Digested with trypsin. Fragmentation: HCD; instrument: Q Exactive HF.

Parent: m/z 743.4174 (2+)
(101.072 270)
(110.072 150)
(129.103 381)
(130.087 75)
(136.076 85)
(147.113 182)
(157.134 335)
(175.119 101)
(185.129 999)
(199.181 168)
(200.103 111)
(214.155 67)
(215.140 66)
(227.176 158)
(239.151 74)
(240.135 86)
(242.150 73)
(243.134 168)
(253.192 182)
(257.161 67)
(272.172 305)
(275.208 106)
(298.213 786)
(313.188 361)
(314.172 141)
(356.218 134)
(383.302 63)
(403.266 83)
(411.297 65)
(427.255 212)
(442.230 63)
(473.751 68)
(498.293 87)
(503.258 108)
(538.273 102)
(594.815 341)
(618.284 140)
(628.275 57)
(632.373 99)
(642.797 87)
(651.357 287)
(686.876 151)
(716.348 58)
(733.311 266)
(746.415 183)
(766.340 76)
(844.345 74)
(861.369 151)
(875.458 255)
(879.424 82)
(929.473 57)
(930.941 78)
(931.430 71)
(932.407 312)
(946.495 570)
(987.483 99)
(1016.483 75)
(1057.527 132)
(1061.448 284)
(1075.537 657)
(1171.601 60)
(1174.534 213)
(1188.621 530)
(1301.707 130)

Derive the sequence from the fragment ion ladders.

The precursor appears at m/z 743.4174 with charge 2+; its neutral mass is 1484.820 Da.

The y series is read from the C-terminus and starts from water plus a proton (19.018):
y1 147.113: +128.095 = K
y2 275.208: +128.095 = K
y3 403.266: +128.058 = Q
y5 632.373: +229.107 = a mass that would fit Q + T
y6 746.415: +114.042 = N
y7 875.458: +129.043 = E
y8 946.495: +71.037 = A
y9 1075.537: +129.042 = E
y10 1188.621: +113.084 = L/I
y11 1301.707: +113.086 = L/I
From: last y ion; to: whole peptide (MH+); difference: 184.12 = a mass that would fit A + L/I

b series from the N-terminal end, starting value H+ (1.007):
b2 185.129: +184.122 = a mass that would fit A + L/I
b3 298.213: +113.084 = L/I
b4 411.297: +113.084 = L/I

That gives [184.122]LLEAEN[229.107]QKK; these steps do not settle the rest. L stands for leucine or isoleucine, which have the same mass.

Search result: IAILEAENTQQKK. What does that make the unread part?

184.122 Da is IA, whose residues add up to 184.121.
229.107 Da is TQ, whose residues add up to 229.106.
Peptide mass: 1484.820 Da (calculated).

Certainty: 99%
Annotation: 101.07 is immonium Q, 129.10 is y1-H2O, 130.09 is y1-NH3, 147.11 is y1, 157.13 is a2, 185.13 is b2, 199.18 is int(IL-CO), 215.14 is int(LE-CO), 227.18 is int(IL), 243.13 is int(LE), 257.16 is int(QK), 275.21 is y2, 298.21 is b3, 314.17 is int(LEA), 356.22 is int(ILE), 383.30 is a4, 403.27 is y3, 411.30 is b4, 427.26 is int(AILE), 473.75 is y8^2, 538.27 is y9^2, 594.82 is y10^2, 632.37 is y5, 651.36 is y11^2, 686.88 is y12^2, 746.42 is y6, 875.46 is y7, 929.47 is y8-NH3, 946.50 is y8, 1057.53 is y9-H2O, 1075.54 is y9, 1171.60 is y10-NH3, 1188.62 is y10, 1301.71 is y11